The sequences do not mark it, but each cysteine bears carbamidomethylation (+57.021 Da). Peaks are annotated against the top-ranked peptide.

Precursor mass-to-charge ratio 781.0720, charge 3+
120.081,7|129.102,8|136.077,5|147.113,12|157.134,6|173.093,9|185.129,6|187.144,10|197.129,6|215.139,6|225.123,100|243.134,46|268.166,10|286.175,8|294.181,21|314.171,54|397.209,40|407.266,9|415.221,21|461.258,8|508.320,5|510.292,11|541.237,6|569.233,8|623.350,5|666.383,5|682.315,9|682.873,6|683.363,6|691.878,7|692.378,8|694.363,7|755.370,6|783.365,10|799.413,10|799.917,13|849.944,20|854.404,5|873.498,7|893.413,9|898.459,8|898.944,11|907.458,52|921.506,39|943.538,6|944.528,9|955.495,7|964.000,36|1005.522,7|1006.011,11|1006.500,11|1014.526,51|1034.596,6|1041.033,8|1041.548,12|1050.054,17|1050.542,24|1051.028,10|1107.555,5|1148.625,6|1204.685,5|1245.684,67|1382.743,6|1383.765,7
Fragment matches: b2-H2O 225.123 | y12 1245.684 | b3 314.171 | y17²⁺ 907.458 | y19²⁺ 1014.526 | b2 243.134 | b4-H2O 397.209 | y9 921.506 | y18²⁺ 964.000 | y2 294.181 | b4 415.221 | y16²⁺ 849.944 | y1 147.113 | y19-NH3²⁺ 1006.011 | b5-H2O 510.292 | y17-NH3²⁺ 898.944 | internal AT 173.093 | y3 407.266 | y9²⁺ 461.258 | a3 286.175 | y17-H2O²⁺ 898.459 | y20-H2O²⁺ 1041.033 | y13²⁺ 13C 692.378 | y1-H2O 129.102 | y13²⁺ 691.878 | y18-NH3²⁺ 955.495 | y19-H2O²⁺ 1005.522 | imm. F 120.081 | y11 1148.625 | internal LA-CO 157.134 | internal LA 185.129 | y13 1382.743 | a2 215.139 | y13-H2O²⁺ 682.873 | y13-NH3²⁺ 683.363 | y10 1034.596 | y12²⁺ 623.350 | y6 666.383
Match: (ac)-SLATLDTSQHPNLPSASATLFK
ID confidence: very strong, 99%
Close rivals: n/a
PTMs: acetylation on the N-terminus
Mass error: -0.8 ppm
Cleavages seen: 14 of 21
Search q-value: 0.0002
Observed mass: 2340.194 Da
Residues the ladder does not order: S1-L2, T7-Q9, P14-A16, S17-T19

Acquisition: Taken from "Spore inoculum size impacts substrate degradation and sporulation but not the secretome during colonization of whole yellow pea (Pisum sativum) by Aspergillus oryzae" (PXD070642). The study covers Lathyrus oleraceus and Aspergillus oryzae RIB40. The sample: material: aqueous extract of colonized pea; time: 7 days; medium: whole yellow pea (solid-state fermentation). enzyme=trypsin. Spectra from Orbitrap Exploris 480.